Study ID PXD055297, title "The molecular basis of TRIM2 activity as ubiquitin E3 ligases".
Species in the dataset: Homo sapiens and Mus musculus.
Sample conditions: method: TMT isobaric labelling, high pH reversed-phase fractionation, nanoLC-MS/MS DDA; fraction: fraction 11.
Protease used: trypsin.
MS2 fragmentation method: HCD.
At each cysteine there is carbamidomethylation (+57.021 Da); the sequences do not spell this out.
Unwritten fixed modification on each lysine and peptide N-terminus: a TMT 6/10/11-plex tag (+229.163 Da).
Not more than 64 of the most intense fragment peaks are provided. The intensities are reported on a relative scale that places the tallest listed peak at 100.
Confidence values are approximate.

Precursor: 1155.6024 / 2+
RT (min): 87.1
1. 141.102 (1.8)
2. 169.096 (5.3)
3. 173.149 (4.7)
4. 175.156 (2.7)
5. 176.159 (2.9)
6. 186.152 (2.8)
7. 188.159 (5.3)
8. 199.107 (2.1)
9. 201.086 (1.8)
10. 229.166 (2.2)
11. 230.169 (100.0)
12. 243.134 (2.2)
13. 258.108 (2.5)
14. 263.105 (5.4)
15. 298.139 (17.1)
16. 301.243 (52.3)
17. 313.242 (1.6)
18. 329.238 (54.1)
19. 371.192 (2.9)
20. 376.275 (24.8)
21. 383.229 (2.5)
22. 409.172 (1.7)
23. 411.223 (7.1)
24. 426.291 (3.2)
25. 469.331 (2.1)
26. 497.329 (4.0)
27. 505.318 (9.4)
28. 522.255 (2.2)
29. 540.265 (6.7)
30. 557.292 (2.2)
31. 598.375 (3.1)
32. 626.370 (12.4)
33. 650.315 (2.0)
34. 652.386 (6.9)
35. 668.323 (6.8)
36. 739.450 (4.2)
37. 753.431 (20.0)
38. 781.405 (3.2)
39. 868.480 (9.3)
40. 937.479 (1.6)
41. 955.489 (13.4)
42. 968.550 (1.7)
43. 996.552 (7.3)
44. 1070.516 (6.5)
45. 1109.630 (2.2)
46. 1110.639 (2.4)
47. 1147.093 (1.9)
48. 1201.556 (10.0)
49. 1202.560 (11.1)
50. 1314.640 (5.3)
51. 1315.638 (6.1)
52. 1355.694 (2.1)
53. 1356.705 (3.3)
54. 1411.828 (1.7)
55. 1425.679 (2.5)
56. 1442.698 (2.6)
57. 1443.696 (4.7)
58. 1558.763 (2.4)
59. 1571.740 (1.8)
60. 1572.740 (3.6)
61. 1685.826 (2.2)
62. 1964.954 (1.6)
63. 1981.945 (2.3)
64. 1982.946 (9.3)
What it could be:
1. VPAELEQIMDSDTFEK, probability 99%
Modifications: only the fixed ones
Chemical formula: C96[13C]8H166N20[15N]2O34S
Theoretical neutral mass: 2309.1867 Da
Precursor error: +1.6 ppm
Intensity explained: 84%
Backbone bonds with an ion: 14 of 15
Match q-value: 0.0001
Organism: Mus musculus
Order not fixed by the main ion series: S11-D12
Fragment matches:
ion	m/z
y1+	376.275
y2+	505.318
y3+	652.386
y4+	753.431
y6+	955.489
y7+	1070.516
y8+	1201.556
y9+	1314.640
y10+	1442.698
y11+	1571.740
y15+	1981.945
b1+	329.238
b2+	426.291
b3+	497.329
b4+	626.370
b5+	739.450
b7+	996.552
b8+	1109.630
b10+	1355.694
y6-H2O+	937.479
y10-NH3+	1425.679
a1+	301.243
a3+	469.331
a4+	598.375
precursor-NH3++	1147.093
int. PA-CO	141.102
int. PA	169.096
int. AE	201.086
int. EL	243.134
int. EQ	258.108
int. PAE	298.139
int. LEQ	371.192
int. PAEL	411.223
int. PAELE	540.265
int. PAELEQ	668.323
tag ion	230.169
b8+ M+1	1110.639
y8+ M+1	1202.560
y9+ M+1	1315.638
b10+ M+1	1356.705